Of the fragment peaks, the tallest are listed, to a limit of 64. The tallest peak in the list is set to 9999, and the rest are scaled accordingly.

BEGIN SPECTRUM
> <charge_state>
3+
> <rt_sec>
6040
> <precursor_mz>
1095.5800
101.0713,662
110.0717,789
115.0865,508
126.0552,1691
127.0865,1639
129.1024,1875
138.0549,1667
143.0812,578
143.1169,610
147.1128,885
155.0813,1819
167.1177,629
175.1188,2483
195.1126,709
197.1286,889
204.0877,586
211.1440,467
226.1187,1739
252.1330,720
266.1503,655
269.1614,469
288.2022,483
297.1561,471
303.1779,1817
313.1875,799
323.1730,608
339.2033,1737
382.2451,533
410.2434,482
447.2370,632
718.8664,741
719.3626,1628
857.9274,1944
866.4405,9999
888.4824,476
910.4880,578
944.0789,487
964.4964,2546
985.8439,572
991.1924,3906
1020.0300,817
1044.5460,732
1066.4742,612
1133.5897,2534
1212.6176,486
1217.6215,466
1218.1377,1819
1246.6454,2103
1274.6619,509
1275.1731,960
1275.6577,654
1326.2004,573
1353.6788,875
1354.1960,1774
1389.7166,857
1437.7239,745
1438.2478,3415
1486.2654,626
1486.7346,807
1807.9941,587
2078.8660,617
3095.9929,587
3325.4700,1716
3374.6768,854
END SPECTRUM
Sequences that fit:
1. AALGPPAGTGGPAPLQ[Deamidated]PVPPTPAQTEQPPREQR | 85%
Molecular formula: C144H230N42O46
Matched intensity: 62%
Bonds covered: 14 of 32
Protein match: DNA-binding protein SMUBP-2 (IGHMBP2, P38935)
Neutral mass: 3283.718 Da
Matched peaks:
101.0713 imm Q
115.0865 a2
127.0865 internal GP-28
143.0812 b2
155.0813 internal GP
167.1177 internal PP-28
175.1188 y1
195.1126 internal PP
197.1286 internal PV
211.1440 internal PL
226.1187 internal QP
252.1330 internal GPP
266.1503 internal PPA
297.1561 internal PAQ
303.1779 y2
313.1875 b4
323.1730 internal QPP
339.2033 internal ALGP
382.2451 a5
410.2434 b5
447.2370 y7-17(2+)
718.8664 y12(2+)
857.9274 y15-17(2+)
866.4405 y15(2+)
910.4880 y7
964.4964 y17(2+)
1020.0300 y18-18(2+)
1218.1377 y22(2+)
1246.6454 y23(2+)
1275.1731 y24(2+)
1354.1960 y26(2+)
1389.7166 y27(2+)
1437.7239 b17-17
1438.2478 y28(2+)

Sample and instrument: The sample analysed here came from Homo sapiens. Recorded for this sample: strain: HUVEC (primary human umbilical vein endothelial cells); material: endothelial cells; treatment: interleukin 1-beta; extract: nuclear protein fraction; method: label-free DDA, Q Exactive. The peptides come from proteins digested with trypsin. Fragmentation type: HCD.